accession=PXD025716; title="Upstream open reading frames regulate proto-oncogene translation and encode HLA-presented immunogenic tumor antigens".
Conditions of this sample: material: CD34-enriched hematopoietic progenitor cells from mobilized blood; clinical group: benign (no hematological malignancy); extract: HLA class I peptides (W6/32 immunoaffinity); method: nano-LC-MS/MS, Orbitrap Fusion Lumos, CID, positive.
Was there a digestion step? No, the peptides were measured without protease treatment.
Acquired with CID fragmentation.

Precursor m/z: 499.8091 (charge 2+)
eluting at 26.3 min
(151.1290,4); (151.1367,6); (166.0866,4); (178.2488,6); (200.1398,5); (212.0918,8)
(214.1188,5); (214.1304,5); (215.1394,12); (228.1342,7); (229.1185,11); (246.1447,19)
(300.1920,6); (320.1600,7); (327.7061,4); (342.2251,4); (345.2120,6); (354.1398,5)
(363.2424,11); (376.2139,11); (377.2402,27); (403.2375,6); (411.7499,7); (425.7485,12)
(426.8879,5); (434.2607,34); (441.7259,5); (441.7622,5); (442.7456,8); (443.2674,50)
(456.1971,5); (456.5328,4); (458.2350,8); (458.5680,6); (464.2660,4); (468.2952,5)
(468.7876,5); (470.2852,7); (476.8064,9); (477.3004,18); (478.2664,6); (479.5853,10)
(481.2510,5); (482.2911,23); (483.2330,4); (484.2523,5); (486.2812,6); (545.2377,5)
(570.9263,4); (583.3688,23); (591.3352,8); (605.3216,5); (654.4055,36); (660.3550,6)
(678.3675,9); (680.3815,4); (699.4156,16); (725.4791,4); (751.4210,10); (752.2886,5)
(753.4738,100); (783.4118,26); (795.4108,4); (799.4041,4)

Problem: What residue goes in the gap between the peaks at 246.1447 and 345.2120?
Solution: They sit 99.0673 apart, and that matches valine (V) (residue mass 99.0684).

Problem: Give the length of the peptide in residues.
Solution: 9 residues.

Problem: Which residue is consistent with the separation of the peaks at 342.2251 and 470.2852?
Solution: The observed gap, 128.0601, agrees with the residue mass of glutamine (Q), 128.0586.

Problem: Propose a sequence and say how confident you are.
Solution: GRKQLAVNL
Probability: 99%

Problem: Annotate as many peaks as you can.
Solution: b7 (753.47); b6 (654.41); b8++ (434.26); b7++ (377.24); b5 (583.37); y2 (246.14); b8-NH3++ (425.75); y2-NH3 (229.12); y2-H2O (228.13); b4 (470.29); y3 (345.21); b2 (214.13); int. VN (214.12); b3 (342.23); b6++ (327.71); a7 (725.48)

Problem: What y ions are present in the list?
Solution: y2 and y3.

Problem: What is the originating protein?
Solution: Methyltransferase-like protein 25B (METTL25B, Q96FB5), residues 13 to 21.

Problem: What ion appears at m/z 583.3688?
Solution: The ion b5 accounts for m/z 583.3688: the first 5 residues (GRKQL), charge 1+.